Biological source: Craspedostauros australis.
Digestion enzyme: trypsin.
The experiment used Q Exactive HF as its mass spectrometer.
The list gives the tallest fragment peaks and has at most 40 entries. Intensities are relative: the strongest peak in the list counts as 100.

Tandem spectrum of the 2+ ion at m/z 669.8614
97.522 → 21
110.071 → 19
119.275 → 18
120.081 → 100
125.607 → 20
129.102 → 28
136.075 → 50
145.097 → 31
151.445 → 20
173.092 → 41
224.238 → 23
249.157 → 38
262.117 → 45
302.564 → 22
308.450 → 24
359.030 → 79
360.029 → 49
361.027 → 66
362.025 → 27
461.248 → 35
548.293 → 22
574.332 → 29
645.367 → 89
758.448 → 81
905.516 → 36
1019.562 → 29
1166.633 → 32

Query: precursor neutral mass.
It comes to 1337.708 Da, via (m/z − 1.00728) × 2.

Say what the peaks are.
461.248: y5, 574.332: y6, 645.367: y7, 758.448: y8, 905.516: y9, 1019.562: y10, 1166.633: y11, 173.092: b2, 145.097: a2, 262.117: internal FN, 120.081: F immonium

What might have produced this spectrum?
TAFNFLALAASGR
Match confidence: 99%
Other possibilities: n/a